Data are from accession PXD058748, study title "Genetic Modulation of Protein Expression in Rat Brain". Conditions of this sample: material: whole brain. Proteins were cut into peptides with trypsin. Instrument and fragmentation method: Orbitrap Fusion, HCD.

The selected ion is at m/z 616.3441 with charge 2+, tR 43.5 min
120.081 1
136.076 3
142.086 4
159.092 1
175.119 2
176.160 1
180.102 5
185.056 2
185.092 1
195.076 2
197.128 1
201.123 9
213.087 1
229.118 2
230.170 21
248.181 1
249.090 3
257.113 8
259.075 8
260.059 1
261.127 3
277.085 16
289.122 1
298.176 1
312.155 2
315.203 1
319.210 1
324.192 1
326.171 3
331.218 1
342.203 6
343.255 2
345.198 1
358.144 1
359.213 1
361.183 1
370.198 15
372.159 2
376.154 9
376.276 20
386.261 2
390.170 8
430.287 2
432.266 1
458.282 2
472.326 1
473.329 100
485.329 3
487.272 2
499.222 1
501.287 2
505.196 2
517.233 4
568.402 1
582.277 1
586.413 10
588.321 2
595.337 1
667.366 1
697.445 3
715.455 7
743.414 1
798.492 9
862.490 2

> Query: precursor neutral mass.
1230.674 Da, from (m/z − 1.00728) × 2.

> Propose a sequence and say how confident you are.
(ac)-VDIM(ox)ELPK(tmt)
Probability: 99%

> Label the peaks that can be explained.
  142.086 b1
  229.118 a2
  230.170 cleaved tag
  249.090 internal M(ox)E-CO
  257.113 b2
  259.075 internal M(ox)E-H2O
  261.127 internal IM(ox)
  277.085 internal M(ox)E
  342.203 a3
  370.198 b3
  372.159 internal IM(ox)E-H2O
  376.154 internal DIM(ox)
  376.276 y1
  390.170 internal IM(ox)E
  473.329 y2
  499.222 b4-H2O
  505.196 internal DIM(ox)E
  517.233 b4
  568.402 y3-H2O
  582.277 b5-CH4SO
  586.413 y3
  697.445 y4-H2O
  715.455 y4
  798.492 y5-CH4SO
  862.490 y5

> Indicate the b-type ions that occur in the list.
b1, b2, b3 and b4.

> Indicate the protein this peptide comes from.
Replication protein A 14 kDa subunit (Rpa3, A6IDX0), residues 2 to 9.

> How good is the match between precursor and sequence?
A theoretical m/z of 616.3439 puts the error at +0.3 ppm.